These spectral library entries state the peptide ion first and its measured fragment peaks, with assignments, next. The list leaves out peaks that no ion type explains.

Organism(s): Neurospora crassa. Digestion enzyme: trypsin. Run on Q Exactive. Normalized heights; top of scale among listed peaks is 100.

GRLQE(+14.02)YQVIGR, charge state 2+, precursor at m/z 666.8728
101.072 (35) [imm(Q)]
136.076 (100) [imm(Y)]
158.093 (45) [y(1)-NH3]
175.119 (81) [y(1)]
197.104 (88) [b(2)-NH3]
214.131 (32) [b(2)]
232.141 (55) [y(2)]
444.296 (24) [y(4)]
598.331 (27) [b(5)]
658.358 (26) [p-NH3++]
735.419 (48) [y(6)]
878.479 (53) [y(7)]
889.459 (52) [b(7)]
960.525 (33) [a(8)]
988.521 (40) [b(8)]
989.526 (44) [b(8) isotope]
1006.538 (53) [y(8)]
1119.622 (57) [y(9)]
Reliability: 0.90

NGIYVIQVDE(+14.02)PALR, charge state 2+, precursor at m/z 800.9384
136.076 (35) [imm(Y)]
144.077 (9) [a(2)]
172.072 (66) [b(2)]
175.119 (26) [y(1)]
235.144 (15) [YV-CO internal]
242.150 (10) [IQ internal]
257.161 (15) [a(3)]
263.139 (14) [YV internal]
267.144 (9) [b(3)-H2O]
268.129 (11) [b(3)-NH3]
277.155 (5) [IY internal]
285.156 (100) [b(3)]
334.176 (6) [GIY internal]
431.194 (9) [b(4)-NH3]
439.268 (13) [y(4)-NH3]
448.219 (20) [b(4)]
456.295 (24) [y(4)]
530.261 (8) [b(5)-NH3]
581.345 (8) [y(5)-H2O]
599.352 (90) [y(5)]
714.380 (21) [y(6)]
813.445 (25) [y(7)]
924.486 (9) [y(8)-NH3]
941.506 (41) [y(8)]
1054.590 (55) [y(9)]
1153.659 (23) [y(10)]
1316.718 (30) [y(11)]
Reliability: 0.90

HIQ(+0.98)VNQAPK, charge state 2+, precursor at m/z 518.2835
101.071 (5) [imm(Q)]
110.072 (100) [imm(H)]
129.103 (45) [y(1)-H2O]
130.086 (17) [y(1)-NH3]
147.113 (21) [y(1)]
223.156 (67) [a(2)]
226.155 (12) [y(2)-H2O]
243.108 (11) [NQ internal]
244.166 (54) [y(2)]
251.151 (28) [b(2)]
297.155 (4) [b(5)++]
315.203 (6) [y(3)]
362.185 (12) [b(3)-H2O]
380.193 (5) [b(3)]
443.262 (6) [y(4)]
479.262 (4) [b(4)]
593.309 (5) [b(5)]
721.360 (4) [b(6)]
785.412 (13) [y(7)]
Reliability: 0.99